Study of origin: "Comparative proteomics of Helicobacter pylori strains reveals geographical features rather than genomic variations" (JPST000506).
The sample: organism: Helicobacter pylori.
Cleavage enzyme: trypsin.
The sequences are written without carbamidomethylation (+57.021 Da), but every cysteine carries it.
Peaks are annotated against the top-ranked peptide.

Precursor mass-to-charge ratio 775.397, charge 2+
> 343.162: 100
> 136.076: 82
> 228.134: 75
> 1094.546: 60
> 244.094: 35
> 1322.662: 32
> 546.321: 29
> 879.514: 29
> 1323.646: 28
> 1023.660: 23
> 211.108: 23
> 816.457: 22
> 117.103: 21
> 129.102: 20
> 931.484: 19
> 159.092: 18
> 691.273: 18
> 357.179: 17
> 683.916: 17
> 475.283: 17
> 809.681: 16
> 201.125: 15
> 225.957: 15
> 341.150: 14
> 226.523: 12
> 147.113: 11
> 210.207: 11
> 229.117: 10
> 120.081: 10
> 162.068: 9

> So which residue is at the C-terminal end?
Lysine (K).

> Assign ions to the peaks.
b3 343.16, Imm-Y 136.08, b2 228.13, y10 1094.55, internal QD 244.09, y12 1322.66, y5 546.32, b2-NH3 211.11, y8 816.46, y1-H2O 129.10, y9 931.48, internal QDL 357.18, y4 475.28, internal SL 201.13, y1 147.11, internal DL 229.12

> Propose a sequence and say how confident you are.
VQDLYDNGVASLQK, confident, 99%

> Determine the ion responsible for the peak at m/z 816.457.
m/z 816.457 is due to y8, that is, the last 8 residues (NGVASLQK), charge 1+.